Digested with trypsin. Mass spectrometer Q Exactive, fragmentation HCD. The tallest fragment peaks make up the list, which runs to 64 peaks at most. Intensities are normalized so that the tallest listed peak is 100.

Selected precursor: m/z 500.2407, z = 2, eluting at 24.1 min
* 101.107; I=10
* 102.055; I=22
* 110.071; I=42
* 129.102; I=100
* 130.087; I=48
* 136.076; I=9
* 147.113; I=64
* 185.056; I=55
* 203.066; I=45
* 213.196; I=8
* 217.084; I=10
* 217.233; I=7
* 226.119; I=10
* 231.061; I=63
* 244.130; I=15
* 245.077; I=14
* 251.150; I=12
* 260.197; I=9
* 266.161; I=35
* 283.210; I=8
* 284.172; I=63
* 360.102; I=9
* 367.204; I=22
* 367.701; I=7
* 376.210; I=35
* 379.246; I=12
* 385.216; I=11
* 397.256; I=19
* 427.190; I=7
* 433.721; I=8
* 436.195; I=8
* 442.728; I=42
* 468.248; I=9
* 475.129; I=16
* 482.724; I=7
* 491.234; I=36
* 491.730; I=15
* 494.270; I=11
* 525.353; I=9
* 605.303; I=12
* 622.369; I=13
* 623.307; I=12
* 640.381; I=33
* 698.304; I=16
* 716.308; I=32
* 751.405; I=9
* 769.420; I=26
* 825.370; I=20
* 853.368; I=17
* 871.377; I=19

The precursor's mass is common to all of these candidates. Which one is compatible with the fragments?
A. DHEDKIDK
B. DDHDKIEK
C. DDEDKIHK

Answer: C
Counting the matched b and y ions gives 4 for A, 7 for B and 14 for C.

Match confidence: 0.99
Annotated peaks:
147.113,y1
284.172,y2
397.256,y3
525.353,y4
640.381,y5
769.420,y6
385.216,y6²⁺
442.728,y7²⁺
231.061,b2
360.102,b3
475.129,b4
716.308,b6
853.368,b7
427.190,b7²⁺
129.102,y1-H2O
130.087,y1-NH3
266.161,y2-H2O
379.246,y3-H2O
622.369,y5-H2O
751.405,y6-H2O
376.210,y6-H2O²⁺
433.721,y7-H2O²⁺
698.304,b6-H2O
203.066,a2
825.370,a7
491.234,prec-H2O²⁺
491.730,prec-NH3²⁺
217.084,internal DE-CO
244.130,internal DK
245.077,internal DE
251.150,internal IH
494.270,internal DKIH
101.107,imm K
102.055,imm E
110.071,imm H